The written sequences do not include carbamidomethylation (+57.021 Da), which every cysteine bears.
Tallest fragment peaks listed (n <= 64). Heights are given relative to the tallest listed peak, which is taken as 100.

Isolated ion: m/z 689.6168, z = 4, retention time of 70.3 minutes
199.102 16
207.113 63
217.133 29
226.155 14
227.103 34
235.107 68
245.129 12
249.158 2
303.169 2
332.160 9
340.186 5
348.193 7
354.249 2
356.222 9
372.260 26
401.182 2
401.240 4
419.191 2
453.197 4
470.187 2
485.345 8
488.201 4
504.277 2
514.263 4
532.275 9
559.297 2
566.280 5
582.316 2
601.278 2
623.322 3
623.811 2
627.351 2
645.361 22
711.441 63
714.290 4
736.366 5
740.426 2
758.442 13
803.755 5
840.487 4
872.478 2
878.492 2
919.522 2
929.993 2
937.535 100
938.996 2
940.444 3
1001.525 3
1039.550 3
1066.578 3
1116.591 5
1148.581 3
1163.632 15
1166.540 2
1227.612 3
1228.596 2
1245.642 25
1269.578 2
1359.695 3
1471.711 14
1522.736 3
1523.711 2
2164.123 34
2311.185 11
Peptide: AYIPFSSLLIKDDEPEPEPELPKK (high, 99%)
Elemental formula: C128H199N27O40 | Mass error: +0.5 ppm | Matched intensity: 80% | Taxon: Sordaria macrospora | Measured neutral mass: 2754.438 Da | Order not fixed by the main ion series: A1-Y2, S6-L8, L9-K11, D12-E14, P19-E20, P22-K24
Fragment matches:
- a2, 207.113
- internal PF-CO, 217.133
- internal PK, 226.155
- internal EP, 227.103
- b2, 235.107
- internal PF, 245.129
- internal PFS, 332.160
- internal PEL, 340.186
- b3, 348.193
- y3-H2O, 354.249
- y6^2, 356.222
- y3, 372.260
- internal SSLL, 401.240
- internal PFSS, 419.191
- internal EPEP, 453.197
- y4, 485.345
- internal KDDE, 488.201
- internal PFSSL, 532.275
- internal PEPEL, 566.280
- y10^2, 582.316
- internal PFSSLL, 645.361
- y6, 711.441
- y7, 840.487
- y8-H2O, 919.522
- y16-H2O^2, 929.993
- y8, 937.535
- y16^2, 938.996
- y9, 1066.578
- y10, 1163.632
- y13, 1522.736
- y19, 2164.123
- y20, 2311.185

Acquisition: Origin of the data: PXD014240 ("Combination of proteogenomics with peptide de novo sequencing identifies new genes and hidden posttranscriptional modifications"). The analysed material came from Sordaria macrospora. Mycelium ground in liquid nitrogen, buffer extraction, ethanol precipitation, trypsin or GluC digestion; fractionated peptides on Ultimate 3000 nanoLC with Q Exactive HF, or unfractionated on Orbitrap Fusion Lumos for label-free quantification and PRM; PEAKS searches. Protease: trypsin.